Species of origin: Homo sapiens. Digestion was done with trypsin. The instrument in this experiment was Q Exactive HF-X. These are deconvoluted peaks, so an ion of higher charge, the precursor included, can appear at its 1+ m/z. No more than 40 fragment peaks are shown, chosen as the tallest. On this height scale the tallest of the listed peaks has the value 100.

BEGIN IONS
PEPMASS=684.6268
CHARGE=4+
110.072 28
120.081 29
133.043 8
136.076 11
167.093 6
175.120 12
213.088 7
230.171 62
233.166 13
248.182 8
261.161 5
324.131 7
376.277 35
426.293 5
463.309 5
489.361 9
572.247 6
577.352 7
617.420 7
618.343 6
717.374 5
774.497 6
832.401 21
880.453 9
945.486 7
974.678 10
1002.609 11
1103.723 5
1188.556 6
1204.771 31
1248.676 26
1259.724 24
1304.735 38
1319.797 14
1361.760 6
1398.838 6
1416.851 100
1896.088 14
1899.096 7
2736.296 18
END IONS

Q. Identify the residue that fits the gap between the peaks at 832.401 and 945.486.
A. That is a gap of 113.085, so it matches leucine or isoleucine (L/I) (residue mass 113.084).

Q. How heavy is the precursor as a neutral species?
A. The neutral mass is 2734.478 Da, from (m/z − 1.00728) × 4.

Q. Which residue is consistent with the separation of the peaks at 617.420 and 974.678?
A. Gap: 357.258 | Match: lysine (K) with a TMT 6/10/11-plex tag | Residue mass: 357.258

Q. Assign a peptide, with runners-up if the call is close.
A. LFTFHADIC(+57.02)TLPDTEK(+229.16)QIK(+229.16)
Posterior probability: 0.99

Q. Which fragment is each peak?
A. 110.07 [imm. H]; 120.08 [imm. F]; 133.04 [imm. C(cam)]; 213.09 [internal PD]; 230.17 [tag ion]; 233.17 [a2]; 261.16 [b2]; 324.13 [internal HAD]; 376.28 [y1]; 489.36 [y2]; 617.42 [y3]; 717.37 [b6]; 832.40 [b7]; 945.49 [b8]; 974.68 [y4]; 1103.72 [y5]; 1188.56 [b10-H2O]; 1204.77 [y6]; 1319.80 [y7]; 1398.84 [y8-H2O]; 1416.85 [y8]

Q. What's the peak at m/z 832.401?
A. m/z 832.401, ion b7, the first 7 residues (LFTFHAD), charge 1+.

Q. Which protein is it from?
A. Albumin (ALB, P02769, Bos taurus), residues 529 to 547.

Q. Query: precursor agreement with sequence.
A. Theoretical m/z = 684.6265, thus error = +0.4 ppm.